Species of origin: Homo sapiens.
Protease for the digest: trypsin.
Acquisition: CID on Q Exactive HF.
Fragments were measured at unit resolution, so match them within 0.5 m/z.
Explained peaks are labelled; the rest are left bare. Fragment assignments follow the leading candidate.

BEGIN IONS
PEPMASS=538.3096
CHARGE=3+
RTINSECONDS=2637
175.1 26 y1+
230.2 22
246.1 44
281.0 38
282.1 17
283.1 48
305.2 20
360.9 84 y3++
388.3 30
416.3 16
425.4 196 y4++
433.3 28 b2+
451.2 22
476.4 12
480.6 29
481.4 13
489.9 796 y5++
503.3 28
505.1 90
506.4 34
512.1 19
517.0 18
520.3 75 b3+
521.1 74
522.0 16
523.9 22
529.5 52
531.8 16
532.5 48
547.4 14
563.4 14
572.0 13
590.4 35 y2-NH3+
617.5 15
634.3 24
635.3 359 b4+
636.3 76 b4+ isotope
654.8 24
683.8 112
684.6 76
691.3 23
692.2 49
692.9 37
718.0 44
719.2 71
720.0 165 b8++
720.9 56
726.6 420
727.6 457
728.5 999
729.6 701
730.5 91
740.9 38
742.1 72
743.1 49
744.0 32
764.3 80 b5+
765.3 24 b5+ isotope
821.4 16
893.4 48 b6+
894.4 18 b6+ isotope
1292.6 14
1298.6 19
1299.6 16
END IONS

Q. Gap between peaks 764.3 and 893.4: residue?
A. Between the peaks lies a gap of 129.1, matching glutamate (E), for which the residue mass is 129.0.

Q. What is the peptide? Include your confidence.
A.
* [+304.2071]-GASDEEIK[+304.2071]R, probability 0.99

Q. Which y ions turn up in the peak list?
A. y1, y3, y4 and y5.